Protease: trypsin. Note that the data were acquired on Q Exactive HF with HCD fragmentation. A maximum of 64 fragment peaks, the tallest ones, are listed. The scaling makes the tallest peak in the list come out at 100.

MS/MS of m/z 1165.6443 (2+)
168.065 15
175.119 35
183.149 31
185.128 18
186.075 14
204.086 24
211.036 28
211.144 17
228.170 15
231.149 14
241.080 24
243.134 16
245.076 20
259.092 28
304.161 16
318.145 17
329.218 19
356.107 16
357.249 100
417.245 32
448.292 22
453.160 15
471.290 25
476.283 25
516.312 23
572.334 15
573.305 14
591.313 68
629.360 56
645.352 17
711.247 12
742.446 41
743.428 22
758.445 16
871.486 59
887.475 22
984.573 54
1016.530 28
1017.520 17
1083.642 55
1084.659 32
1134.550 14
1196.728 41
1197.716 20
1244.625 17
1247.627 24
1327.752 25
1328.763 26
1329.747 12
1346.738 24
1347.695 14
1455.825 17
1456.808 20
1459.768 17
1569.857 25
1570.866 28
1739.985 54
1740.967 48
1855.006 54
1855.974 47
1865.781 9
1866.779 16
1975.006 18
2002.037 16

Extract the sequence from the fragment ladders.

At charge 2+, a precursor m/z of 1165.6443 gives a neutral mass of 2329.274 Da.

The y series is read from the C-terminus and starts from water plus a proton (19.018):
y 357.249: +338.231 = a gap (residues unknown)
y 471.290: +114.041 = N
y 572.334: +101.044 = T
y 629.360: +57.026 = G
y 742.446: +113.086 = L/I
y 871.486: +129.040 = E
y 984.573: +113.087 = L/I
y 1083.642: +99.069 = V
y 1196.728: +113.086 = L/I
y 1327.752: +131.024 = M
y 1455.825: +128.073 = Q
y 1569.857: +114.032 = N
y 1855.006: +285.149 = a gap that may be E + R, or V + W (this step gives no order)
From the end of the y ladder to the whole peptide (MH+): 475.28 = a gap (residues unknown)

b-ion series, N-terminus onward, starting at 1.007 (a proton):
b2 228.170: +227.163 = a gap that may be K + V (this step gives no order)
b3 329.218: +101.048 = T
b4 476.283: +147.065 = F
b5 591.313: +115.030 = a mass that would fit D
b 1134.550: +543.237 = a gap (residues unknown)
b 1247.627: +113.077 = L/I

From b 591.313, y 1569.857 and the neutral mass: 170.12 = a gap that may be A + V, or G + L/I (this step gives no order)

That gives <gap 227.163>TF<gap 115.030><gap 170.12>NQMLVLELGTN<gap 338.231>; these steps do not settle the rest. Any L could be I.

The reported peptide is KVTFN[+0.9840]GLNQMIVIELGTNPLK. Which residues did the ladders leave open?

Gap 227.163 -> KV (227.163)
Gap 115.030 -> N[+0.9840] (115.027)
Gap 170.12 -> GL (170.106)
Gap 338.231 -> PLK (338.232)
The whole peptide comes to 2329.272 Da, against 2329.274 measured.

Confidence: high, 98%
Interpreted peaks:
211.144 → b2-NH3
228.170 → b2
243.134 → IE internal
329.218 → b3
357.249 → y3
448.292 → a4
471.290 → y4
476.283 → b4
572.334 → y5
573.305 → b5-H2O
591.313 → b5
629.360 → y6
742.446 → y7
871.486 → y8
984.573 → y9
1083.642 → y10
1134.550 → b10
1196.728 → y11
1247.627 → b11
1327.752 → y12
1328.763 → y12 iso1
1346.738 → b12
1455.825 → y13
1569.857 → y14
1570.866 → y14 iso1
1739.985 → y16
1740.967 → b16-H2O
1855.006 → y17
2002.037 → y18